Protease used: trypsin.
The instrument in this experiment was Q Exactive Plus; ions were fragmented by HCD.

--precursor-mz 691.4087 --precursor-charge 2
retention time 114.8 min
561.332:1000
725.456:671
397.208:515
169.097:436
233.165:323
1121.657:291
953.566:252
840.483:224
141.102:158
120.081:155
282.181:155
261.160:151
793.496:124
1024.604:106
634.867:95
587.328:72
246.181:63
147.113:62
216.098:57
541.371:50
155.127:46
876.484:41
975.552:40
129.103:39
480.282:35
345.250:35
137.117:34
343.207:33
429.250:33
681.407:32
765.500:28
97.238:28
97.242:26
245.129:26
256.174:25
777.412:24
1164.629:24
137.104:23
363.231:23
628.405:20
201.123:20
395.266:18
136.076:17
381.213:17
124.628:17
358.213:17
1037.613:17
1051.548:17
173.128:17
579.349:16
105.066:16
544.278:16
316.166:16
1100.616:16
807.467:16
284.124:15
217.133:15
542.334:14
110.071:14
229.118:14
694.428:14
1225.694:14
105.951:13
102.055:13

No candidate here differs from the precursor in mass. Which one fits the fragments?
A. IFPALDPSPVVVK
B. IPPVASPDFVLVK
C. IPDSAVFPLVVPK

A, peptide IFPALDPSPVVVK.

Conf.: 99%
Fragment annotation: 120.08 imm(F) | 129.10 y1-18 | 141.10 int PA-28 | 147.11 y1 | 169.10 int PA | 201.12 int LD-28 | 217.13 int FP-28 | 229.12 int LD | 233.17 a2 | 245.13 int FP | 246.18 y2 | 261.16 b2 | 282.18 int PAL | 316.17 int FPA | 345.25 y3 | 358.21 b3 | 363.23 y7^2+ | 381.21 int PSPV | 395.27 int PVVV | 397.21 int PALD | 429.25 b4 | 480.28 int PSPVV | 541.37 y5 | 542.33 b5 | 561.33 y11^2+ | 579.35 int PSPVVV | 628.41 y6 | 634.87 y12^2+ | 725.46 y7 | 840.48 y8 | 953.57 y9 | 1024.60 y10 | 1121.66 y11